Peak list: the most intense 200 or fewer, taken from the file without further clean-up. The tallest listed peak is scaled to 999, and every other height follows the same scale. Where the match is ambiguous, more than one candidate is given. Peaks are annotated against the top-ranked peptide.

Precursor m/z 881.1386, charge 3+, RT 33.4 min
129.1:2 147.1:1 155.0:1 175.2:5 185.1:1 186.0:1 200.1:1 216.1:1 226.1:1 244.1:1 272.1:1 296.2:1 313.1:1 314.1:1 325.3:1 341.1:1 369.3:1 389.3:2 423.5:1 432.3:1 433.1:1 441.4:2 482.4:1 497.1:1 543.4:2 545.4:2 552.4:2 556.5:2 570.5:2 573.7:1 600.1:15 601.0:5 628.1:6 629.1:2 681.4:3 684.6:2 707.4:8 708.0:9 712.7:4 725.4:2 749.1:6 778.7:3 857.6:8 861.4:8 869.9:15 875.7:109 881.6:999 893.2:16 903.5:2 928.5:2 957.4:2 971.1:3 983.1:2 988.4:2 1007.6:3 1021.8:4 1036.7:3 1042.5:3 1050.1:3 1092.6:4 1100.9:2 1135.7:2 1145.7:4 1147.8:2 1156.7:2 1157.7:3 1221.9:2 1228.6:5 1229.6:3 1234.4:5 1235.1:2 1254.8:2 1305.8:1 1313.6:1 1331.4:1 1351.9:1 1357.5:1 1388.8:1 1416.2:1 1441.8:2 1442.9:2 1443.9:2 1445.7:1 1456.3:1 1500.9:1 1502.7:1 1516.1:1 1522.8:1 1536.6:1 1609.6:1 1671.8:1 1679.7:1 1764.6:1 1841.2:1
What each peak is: 175.2 y1+ +R, 600.1 y5+, 857.6 y7+ +KE, 707.4 y12++, 441.4 b4+, 1228.6 b11+, 778.7 b14++ +TAR, 893.2 b16++ +LD, 1021.8 b18++ +KE, 681.4 b18+++, 1234.4 b22++, 601.0 y5+ isotope, 1229.6 b11+ isotope
Interpretation: QALQTSQAERDTARLDKELLAQR [0.99]
PTMs: none; Formula: C109H189N37O39; Theoretical neutral mass: 2640.3943 Da; Matched intensity: 6%; Cleavages seen: 6 of 22; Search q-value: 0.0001; Source protein: Cingulin (Cgn, P59242); Taxon: Mus musculus; Observed mass: 2640.394 Da

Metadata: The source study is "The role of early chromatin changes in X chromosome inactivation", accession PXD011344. This one is from Mus musculus. The sample: strain: TX1072 female embryonic stem cell line or derived clone; material: embryonic stem cell nuclear extract; extract: anti-FLAG immunoprecipitation, on-bead digest. Protease used: trypsin. Instrument: Orbitrap Fusion (fragmentation by HCD). Fragments were measured at unit resolution, so match them within 0.5 m/z.